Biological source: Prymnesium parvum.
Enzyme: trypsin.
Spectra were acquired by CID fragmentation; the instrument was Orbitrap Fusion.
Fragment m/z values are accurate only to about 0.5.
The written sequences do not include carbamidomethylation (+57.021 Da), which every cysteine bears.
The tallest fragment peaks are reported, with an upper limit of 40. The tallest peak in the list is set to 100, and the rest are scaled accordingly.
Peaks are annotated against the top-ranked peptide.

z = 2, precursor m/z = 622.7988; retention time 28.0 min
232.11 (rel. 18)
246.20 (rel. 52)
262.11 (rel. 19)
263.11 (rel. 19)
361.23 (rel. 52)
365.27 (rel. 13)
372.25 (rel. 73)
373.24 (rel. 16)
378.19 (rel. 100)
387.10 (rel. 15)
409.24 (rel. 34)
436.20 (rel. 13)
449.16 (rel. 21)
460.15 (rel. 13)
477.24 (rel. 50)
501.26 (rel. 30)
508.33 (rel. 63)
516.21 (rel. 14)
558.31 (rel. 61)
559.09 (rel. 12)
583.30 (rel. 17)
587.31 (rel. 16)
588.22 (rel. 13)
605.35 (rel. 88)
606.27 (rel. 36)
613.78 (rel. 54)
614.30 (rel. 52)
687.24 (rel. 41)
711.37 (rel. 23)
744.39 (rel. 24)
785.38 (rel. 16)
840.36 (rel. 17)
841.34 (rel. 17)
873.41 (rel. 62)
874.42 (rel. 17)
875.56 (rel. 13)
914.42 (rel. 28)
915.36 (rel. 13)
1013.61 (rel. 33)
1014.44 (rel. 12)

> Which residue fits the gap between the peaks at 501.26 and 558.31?
Observed 57.05, residue mass 57.02, matched to glycine (G).

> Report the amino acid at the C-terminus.
K (lysine).

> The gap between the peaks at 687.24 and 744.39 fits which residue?
Subtraction gives 57.15, which matches the residue mass of glycine (G) (57.02).

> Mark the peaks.
232.11 [b2]; 372.25 [y3]; 373.24 [y3 isotope]; 460.15 [b4]; 501.26 [y4]; 558.31 [y5]; 587.31 [y10(2+)]; 613.78 [p-H2O(2+)]; 687.24 [b6]; 744.39 [b7]; 785.38 [y7]; 873.41 [b8]; 874.42 [b8 isotope]; 914.42 [y8]; 915.36 [y8 isotope]; 1013.61 [y9]; 1014.44 [y9 isotope]

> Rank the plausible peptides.
ACVEQVGEPQK
Assignment confidence: confident

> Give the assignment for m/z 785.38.
The ion at m/z 785.38 is y7, corresponding to the last 7 residues (QVGEPQK), charge 1+.

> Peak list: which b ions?
b2, b4, b6, b7 and b8.